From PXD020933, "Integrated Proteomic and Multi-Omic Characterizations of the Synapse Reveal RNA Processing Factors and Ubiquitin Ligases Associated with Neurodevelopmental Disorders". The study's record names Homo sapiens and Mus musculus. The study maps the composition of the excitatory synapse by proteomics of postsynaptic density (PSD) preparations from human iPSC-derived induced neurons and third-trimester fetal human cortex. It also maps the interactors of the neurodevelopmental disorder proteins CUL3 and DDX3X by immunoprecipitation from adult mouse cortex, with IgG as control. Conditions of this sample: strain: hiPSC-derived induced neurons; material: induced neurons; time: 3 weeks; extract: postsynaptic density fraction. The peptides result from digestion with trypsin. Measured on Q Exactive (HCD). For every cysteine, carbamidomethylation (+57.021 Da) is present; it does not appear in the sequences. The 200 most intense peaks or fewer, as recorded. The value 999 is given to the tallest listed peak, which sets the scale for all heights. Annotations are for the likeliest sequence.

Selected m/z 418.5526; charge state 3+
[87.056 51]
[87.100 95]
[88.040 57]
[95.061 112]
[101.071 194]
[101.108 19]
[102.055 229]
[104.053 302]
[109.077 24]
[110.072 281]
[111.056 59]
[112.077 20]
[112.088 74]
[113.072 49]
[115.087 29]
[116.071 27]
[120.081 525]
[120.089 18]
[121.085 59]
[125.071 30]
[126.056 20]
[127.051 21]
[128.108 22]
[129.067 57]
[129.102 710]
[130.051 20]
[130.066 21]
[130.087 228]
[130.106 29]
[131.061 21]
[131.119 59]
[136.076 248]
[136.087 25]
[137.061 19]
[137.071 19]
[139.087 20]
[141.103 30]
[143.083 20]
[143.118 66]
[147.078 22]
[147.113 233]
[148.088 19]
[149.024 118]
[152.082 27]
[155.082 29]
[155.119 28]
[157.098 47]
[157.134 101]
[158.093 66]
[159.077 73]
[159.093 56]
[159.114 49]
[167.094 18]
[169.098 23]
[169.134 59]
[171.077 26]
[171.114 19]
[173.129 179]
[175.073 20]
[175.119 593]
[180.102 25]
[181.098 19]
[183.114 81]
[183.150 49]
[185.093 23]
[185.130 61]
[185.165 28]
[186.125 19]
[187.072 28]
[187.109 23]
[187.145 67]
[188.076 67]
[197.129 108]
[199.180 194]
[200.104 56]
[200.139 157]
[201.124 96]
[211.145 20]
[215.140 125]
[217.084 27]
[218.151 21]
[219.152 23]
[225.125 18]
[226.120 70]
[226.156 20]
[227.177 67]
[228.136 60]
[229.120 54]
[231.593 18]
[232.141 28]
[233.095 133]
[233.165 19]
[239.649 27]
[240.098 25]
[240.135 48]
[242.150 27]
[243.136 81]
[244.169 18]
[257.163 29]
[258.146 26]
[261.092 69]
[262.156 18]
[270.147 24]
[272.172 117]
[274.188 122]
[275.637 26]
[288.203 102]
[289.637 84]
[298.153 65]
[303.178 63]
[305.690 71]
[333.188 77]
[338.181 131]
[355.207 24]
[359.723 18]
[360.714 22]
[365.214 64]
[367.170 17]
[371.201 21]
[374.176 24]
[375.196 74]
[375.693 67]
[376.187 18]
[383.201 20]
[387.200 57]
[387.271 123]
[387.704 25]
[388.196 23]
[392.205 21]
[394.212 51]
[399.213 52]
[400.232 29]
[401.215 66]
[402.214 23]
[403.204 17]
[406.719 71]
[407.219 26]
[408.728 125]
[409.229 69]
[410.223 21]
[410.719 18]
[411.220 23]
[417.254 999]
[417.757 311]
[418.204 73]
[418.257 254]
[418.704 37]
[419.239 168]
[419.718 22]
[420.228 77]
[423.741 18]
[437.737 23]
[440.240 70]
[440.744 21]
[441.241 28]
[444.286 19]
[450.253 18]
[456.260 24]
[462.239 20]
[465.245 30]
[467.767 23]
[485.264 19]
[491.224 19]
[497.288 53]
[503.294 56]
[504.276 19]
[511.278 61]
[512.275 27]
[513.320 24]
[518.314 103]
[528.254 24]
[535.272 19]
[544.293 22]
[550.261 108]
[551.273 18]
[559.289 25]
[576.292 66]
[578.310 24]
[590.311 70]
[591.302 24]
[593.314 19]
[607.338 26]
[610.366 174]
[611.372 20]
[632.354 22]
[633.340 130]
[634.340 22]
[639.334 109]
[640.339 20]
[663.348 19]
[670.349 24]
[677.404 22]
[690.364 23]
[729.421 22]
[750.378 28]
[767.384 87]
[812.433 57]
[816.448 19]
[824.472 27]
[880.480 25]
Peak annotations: 175.119 -> y1+, 303.178 -> y2+, 440.240 -> y3+, 511.278 -> y4+, 639.334 -> y5+, 767.384 -> y6+, 880.480 -> y7+, 497.288 -> y8++, 261.092 -> b2+, 374.176 -> b3+, 158.093 -> y1-NH3+, 750.378 -> y6-NH3+, 375.693 -> y6-NH3++, 233.095 -> a2+, 101.071 -> imm(Q), 102.055 -> imm(E), 104.053 -> imm(M), 110.072 -> imm(H), 112.088 -> imm(R-NH3), 441.241 -> y3+ M+1, 640.339 -> y5+ M+1
Leading candidate: MELLQQAHQR
Match probability: 99%
Next best: n/a
Modified residues: none | Formula: C52H88N18O16S | Theoretical neutral mass: 1252.6346 Da | Matched intensity: 19% | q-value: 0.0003 | Observed mass: 1252.636 Da